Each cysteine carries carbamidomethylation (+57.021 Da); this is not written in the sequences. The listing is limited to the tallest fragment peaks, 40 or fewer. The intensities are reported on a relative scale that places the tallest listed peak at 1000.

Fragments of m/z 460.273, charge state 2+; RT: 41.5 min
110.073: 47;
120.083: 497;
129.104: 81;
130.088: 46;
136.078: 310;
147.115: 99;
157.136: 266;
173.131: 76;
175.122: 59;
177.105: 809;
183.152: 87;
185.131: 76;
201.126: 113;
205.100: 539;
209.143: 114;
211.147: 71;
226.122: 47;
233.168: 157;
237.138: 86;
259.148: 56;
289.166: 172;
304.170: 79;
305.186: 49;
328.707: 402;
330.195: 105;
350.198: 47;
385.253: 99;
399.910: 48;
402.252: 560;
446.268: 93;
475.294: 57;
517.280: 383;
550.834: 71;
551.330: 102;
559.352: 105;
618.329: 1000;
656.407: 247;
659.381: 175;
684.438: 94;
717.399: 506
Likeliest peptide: unidentified
Precursor neutral mass: 918.531 Da

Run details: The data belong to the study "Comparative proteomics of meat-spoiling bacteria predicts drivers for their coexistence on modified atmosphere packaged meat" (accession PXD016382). The sample: material: bacterial cells; medium: meat simulation medium; time: exponential growth phase. The digesting enzyme was trypsin. Fragmentation by HCD; spectra measured on Q Exactive HF-X.